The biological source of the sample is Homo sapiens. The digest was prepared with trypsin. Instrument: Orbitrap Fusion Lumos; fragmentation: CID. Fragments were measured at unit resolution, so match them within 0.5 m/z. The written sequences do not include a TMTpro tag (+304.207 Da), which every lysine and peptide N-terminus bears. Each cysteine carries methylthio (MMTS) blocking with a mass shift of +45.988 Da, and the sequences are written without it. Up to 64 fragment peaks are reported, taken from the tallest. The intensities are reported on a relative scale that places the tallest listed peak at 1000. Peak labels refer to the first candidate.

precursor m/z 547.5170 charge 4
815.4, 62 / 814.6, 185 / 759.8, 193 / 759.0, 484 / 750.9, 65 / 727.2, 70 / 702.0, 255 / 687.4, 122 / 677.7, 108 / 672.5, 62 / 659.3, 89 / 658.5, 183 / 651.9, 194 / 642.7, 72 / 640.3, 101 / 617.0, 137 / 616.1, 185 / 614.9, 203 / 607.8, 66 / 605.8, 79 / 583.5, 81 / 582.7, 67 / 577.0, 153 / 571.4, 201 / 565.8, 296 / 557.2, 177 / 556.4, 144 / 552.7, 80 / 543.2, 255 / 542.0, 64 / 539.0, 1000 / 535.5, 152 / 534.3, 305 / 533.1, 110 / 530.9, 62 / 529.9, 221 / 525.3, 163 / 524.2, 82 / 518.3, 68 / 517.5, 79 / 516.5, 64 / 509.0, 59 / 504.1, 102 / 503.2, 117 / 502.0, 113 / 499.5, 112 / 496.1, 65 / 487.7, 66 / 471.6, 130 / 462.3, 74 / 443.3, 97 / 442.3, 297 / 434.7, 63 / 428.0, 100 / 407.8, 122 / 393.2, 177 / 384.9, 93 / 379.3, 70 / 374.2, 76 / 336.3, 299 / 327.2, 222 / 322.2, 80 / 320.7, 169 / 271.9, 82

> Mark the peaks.
y3 374.2
y4 503.2
y5 640.3
y11 2+ 571.4
y12 2+ 614.9
y13 2+ 658.5
y14 2+ 702.0
y15 2+ 759.0
b1 442.3
b3 2+ 336.3
b4 2+ 393.2
b10 2+ 651.9
b11 2+ 687.4
b2-H2O 525.3
b1 M+1 443.3

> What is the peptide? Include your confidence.
  HTQNSSSGQAASSHEQAR (near certain, 99%)

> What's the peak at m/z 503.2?
Identity of m/z 503.2: y4 - the last 4 residues (EQAR), charge 1+.

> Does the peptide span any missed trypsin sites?
Zero missed sites.